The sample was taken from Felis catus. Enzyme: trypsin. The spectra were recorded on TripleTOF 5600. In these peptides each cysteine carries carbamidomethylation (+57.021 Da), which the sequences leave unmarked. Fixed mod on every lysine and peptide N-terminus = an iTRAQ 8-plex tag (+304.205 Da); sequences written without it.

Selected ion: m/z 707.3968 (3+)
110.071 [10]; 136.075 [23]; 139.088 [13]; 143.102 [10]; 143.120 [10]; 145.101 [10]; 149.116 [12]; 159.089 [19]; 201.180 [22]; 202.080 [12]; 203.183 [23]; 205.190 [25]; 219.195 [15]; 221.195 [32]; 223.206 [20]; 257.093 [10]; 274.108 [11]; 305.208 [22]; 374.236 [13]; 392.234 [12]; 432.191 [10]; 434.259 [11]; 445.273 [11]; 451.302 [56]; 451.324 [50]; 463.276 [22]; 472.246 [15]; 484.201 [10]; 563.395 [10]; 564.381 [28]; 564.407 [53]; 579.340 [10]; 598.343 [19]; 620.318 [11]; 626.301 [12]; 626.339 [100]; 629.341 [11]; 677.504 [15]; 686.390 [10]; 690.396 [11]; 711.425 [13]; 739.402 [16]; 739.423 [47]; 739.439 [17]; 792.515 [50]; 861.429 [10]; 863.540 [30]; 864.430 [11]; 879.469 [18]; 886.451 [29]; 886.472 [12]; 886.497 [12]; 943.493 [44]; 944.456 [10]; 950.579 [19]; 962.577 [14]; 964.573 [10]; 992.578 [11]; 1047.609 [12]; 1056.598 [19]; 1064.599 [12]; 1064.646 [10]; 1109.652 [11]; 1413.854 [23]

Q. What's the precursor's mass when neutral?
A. Subtract 1.00728 from the m/z and multiply the result by 3: 2119.169 Da.

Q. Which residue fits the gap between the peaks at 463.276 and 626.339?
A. That is a gap of 163.063, so it matches tyrosine (Y) (residue mass 163.063).

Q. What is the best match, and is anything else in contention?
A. SAYLM(ox)GLNSADLLK
Reliability: confident
Other contenders: none

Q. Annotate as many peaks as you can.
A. b3 626.339 | y2 564.407 | y4 792.515 | y1 451.324 | b4 739.423 | b6 943.493 | y5 863.540 | immonium Y 136.075 | b2 463.276 | y6 950.579 | a3 598.343 | y7-NH3 1047.609 | b5 886.472 | b7-CH4SO 992.578 | b2-H2O 445.273 | internal M(ox)GLN 432.191 | y7 1064.646